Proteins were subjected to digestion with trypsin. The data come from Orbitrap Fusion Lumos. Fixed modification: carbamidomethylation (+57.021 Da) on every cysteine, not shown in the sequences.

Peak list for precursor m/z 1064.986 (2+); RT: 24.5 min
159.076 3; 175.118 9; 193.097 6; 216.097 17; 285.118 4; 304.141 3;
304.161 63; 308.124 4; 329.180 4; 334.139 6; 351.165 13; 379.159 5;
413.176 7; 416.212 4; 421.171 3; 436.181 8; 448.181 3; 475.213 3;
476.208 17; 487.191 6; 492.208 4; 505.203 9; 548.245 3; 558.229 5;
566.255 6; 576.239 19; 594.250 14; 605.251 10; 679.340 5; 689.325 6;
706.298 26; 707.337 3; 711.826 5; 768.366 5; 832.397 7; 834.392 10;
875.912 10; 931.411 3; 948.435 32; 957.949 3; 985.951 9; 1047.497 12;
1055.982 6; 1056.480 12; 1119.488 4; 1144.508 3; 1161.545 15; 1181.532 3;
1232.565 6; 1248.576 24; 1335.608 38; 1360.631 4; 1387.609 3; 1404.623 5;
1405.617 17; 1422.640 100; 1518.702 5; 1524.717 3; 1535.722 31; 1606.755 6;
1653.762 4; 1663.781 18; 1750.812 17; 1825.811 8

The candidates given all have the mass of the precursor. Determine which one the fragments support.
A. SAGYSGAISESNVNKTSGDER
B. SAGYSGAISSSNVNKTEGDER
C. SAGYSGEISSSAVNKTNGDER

Choice B (SAGYSGAISSSNVNKTEGDER). Matched b and y ions: 21 for A, 30 for B and 14 for C.

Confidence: high, 99%
Ion assignments:
159.076 → b2
175.118 → y1
216.097 → b3
304.161 → y2
308.124 → internal-GYS
329.180 → internal-SGAI
351.165 → a4
379.159 → b4
416.212 → internal-KTEG
448.181 → b5-18
476.208 → y4
505.203 → b6-18
566.255 → a7
576.239 → b7-18
594.250 → b7
605.251 → y5
679.340 → a8
689.325 → b8-18
706.298 → y6
707.337 → b8
711.826 → y13^2+
768.366 → y14^2+
832.397 → y16^2+
834.392 → y7
875.912 → y17^2+
931.411 → y8-17
948.435 → y8
985.951 → y19^2+
1047.497 → y9
1055.982 → precursor-18^2+
1056.480 → precursor-17^2+
1144.508 → y10-17
1161.545 → y10
1181.532 → b13
1248.576 → y11
1335.608 → y12
1404.623 → y13-18
1405.617 → y13-17
1422.640 → y13
1518.702 → y14-17
1524.717 → b16
1535.722 → y14
1606.755 → y15
1653.762 → b17
1663.781 → y16
1750.812 → y17
1825.811 → b19